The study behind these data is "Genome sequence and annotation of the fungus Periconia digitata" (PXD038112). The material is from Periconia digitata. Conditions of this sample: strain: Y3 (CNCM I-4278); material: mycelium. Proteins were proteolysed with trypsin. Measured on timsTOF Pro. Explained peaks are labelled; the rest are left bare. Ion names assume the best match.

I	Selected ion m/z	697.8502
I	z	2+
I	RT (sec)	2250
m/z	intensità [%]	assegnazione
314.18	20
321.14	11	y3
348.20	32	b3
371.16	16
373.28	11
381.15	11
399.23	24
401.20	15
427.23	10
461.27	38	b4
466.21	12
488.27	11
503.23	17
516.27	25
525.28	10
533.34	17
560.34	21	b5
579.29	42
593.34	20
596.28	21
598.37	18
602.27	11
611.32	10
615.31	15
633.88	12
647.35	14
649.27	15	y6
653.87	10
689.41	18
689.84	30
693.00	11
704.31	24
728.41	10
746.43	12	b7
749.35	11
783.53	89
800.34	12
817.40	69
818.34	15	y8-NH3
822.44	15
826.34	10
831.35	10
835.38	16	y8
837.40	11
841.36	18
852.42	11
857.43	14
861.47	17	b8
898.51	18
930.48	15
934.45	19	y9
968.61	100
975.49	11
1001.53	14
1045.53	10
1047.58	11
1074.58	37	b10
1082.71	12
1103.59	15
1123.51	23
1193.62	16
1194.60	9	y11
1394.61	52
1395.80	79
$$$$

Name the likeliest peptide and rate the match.
SIFIVSVDNVSSQ, very strong, 99%

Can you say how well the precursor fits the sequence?
m/z (calc) = 697.8617; error = -16.5 ppm.

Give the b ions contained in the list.
b3, b4, b5, b7, b8 and b10.